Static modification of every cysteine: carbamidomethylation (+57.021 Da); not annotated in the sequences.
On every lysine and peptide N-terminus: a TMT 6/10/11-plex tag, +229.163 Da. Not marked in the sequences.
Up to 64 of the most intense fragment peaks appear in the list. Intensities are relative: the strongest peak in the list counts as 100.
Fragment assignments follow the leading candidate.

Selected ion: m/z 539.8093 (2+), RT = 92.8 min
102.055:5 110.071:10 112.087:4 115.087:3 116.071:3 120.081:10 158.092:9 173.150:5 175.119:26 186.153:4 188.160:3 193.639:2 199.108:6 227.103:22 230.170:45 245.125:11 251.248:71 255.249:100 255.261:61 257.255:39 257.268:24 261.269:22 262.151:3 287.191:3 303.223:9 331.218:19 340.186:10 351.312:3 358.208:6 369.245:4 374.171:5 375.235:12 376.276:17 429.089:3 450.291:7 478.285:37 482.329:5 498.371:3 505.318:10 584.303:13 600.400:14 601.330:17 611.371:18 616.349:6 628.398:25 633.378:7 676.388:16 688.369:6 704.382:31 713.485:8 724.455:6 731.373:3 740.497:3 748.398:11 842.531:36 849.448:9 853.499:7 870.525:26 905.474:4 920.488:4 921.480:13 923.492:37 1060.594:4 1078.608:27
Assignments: 102.055 -> imm E, 112.087 -> imm R-NH3, 120.081 -> imm F, 158.092 -> y1-NH3+, 175.119 -> y1+, 230.170 -> tag ion, 245.125 -> y2-NH3+, 262.151 -> y2+, 303.223 -> a1+, 331.218 -> b1+, 340.186 -> int(PEL), 358.208 -> y3-NH3+, 374.171 -> int(FPE), 375.235 -> y3+, 450.291 -> a2+, 478.285 -> b2+, 584.303 -> y5-NH3+, 601.330 -> y5+, 676.388 -> a4+, 704.382 -> b4+, 731.373 -> y6-NH3+, 748.398 -> y6+, 1078.608 -> parent+
Top candidate: TFPELSR (0.95)
Chemical formula: C46[13C]4H80N11[15N]O14
Theoretical neutral mass: 1077.6021 Da
Precursor mass error: +1.8 ppm
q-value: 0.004
Neutral mass: 1077.604 Da

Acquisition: Organism(s): Cyprinodon variegatus. Conditions of this sample: run type: fraction series; material: liver; sex: male; TMT mix: 5 ethinyl estradiol 100 ng/L pools and 5 solvent control (DMSO) pools; time: 7 days exposure. The proteins had been digested by trypsin. Source instrument: LTQ Orbitrap Elite.